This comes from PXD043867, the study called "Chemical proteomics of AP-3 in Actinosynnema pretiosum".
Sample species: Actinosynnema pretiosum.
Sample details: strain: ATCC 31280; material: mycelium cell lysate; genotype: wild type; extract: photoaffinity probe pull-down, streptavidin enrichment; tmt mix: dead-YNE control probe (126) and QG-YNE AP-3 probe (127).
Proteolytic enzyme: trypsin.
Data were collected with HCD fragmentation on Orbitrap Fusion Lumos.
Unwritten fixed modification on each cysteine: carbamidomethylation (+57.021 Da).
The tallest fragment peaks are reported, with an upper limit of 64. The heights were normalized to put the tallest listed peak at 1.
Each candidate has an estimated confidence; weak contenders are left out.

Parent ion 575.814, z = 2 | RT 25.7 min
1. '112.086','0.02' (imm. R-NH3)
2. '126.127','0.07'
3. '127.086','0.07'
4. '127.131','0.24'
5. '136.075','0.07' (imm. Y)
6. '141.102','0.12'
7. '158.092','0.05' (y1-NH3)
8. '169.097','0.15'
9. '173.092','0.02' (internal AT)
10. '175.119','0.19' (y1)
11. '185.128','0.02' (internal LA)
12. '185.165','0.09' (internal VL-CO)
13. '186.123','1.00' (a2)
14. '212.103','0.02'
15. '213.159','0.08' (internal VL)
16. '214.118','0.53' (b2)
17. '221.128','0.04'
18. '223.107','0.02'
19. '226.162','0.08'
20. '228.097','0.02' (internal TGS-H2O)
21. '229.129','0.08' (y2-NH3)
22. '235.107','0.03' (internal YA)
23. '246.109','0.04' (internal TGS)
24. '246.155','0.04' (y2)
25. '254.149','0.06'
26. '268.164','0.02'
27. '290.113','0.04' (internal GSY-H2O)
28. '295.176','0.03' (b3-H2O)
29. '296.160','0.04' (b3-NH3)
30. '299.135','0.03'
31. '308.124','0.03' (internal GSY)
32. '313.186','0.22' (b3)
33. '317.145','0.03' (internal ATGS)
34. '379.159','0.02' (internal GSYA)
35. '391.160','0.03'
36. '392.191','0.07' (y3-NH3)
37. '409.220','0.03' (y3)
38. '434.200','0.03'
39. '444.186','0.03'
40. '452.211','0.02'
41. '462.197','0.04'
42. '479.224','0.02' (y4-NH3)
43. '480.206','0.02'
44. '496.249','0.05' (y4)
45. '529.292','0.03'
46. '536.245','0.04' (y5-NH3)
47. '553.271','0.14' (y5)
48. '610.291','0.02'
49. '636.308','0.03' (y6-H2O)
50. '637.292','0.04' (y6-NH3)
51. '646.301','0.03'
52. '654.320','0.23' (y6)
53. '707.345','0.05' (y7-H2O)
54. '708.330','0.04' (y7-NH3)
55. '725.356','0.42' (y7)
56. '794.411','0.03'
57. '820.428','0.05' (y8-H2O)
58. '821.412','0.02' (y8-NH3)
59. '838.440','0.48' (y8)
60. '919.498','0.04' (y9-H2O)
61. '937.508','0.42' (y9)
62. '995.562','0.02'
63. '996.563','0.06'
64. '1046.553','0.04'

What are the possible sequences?
NVVLATGSYAR (confidence 0.99)

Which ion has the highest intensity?
The peak at m/z 186.123 is a2: the first 2 residues (NV), charge 1+, minus CO.